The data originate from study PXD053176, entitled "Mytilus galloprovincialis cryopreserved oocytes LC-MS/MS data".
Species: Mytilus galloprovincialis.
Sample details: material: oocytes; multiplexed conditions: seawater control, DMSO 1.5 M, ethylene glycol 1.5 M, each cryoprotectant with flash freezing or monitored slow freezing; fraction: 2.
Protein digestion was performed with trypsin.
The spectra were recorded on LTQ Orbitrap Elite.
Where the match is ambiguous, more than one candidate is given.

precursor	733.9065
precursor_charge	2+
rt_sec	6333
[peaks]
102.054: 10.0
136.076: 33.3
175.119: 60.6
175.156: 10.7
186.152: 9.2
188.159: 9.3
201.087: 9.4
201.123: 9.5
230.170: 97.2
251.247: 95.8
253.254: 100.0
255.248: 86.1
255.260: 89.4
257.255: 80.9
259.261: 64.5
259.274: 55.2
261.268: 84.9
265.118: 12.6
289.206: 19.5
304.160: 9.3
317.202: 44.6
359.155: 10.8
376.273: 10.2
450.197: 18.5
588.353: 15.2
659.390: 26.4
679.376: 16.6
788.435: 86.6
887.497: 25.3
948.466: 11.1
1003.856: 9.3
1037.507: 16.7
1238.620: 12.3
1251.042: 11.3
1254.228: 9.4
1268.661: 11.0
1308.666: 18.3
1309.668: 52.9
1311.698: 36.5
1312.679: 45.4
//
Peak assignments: 175.119 y1 | 304.160 y2 | 679.376 y5 | 1037.507 y9 | 317.202 b1 | 588.353 b4 | 659.390 b5 | 788.435 b6 | 887.497 b7 | 450.197 y3-NH3 | 289.206 a1 | 359.155 internal GTAE | 102.054 immonium E | 136.076 immonium Y | 230.170 tag ion
Match: [TMT6plex]-SLGTAEVIYER, very high, 99%
Elemental formula: C62[13C]4H108N15[15N]O21
Calculated monoisotopic mass: 1465.7979 Da
Backbone bonds with an ion: 8 of 10
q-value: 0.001
From protein: THO complex subunit 4 (MGAL_10B069846, A0A8B6CH34)
Residues: 161-171
Taxon: Mytilus galloprovincialis
Neutral mass: 1465.798 Da